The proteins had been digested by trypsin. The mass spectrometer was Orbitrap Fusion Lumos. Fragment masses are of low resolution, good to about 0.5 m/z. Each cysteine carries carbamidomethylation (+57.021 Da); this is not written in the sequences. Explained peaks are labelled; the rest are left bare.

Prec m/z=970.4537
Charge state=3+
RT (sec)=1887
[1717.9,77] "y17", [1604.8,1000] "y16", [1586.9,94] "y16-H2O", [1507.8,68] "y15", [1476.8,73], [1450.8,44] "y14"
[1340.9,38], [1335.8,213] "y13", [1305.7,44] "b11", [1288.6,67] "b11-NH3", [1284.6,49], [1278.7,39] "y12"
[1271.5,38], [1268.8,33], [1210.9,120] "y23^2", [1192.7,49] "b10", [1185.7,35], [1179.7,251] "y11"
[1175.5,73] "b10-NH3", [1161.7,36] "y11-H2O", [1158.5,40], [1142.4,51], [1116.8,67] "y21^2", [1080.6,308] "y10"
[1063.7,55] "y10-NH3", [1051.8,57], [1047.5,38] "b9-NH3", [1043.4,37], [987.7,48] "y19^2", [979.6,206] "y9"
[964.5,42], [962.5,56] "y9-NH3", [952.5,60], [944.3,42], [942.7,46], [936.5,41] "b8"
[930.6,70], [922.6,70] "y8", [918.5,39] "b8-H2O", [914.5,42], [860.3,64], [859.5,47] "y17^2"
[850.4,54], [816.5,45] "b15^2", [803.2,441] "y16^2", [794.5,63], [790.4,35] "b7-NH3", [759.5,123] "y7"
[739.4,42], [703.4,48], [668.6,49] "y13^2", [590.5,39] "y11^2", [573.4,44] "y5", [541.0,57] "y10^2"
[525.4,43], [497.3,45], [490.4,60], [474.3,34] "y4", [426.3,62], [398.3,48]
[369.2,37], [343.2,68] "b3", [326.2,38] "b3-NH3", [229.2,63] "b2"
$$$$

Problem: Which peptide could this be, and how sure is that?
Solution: NNNFGMEEQQIPGDGVVTGYGEVNGRK (firm)

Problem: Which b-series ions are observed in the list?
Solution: b2, b3, b8, b10, b11 and b15.

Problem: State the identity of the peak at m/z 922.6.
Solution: The peak at m/z 922.6 belongs to y8, i.e. the last 8 residues (YGEVNGRK), charge 1+.

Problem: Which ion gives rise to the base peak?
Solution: That's y16 at m/z 1604.8, in other words the last 16 residues (PGDGVVTGYGEVNGRK), charge 1+.

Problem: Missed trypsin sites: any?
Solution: The chain stayed uncut after R26, which makes 1.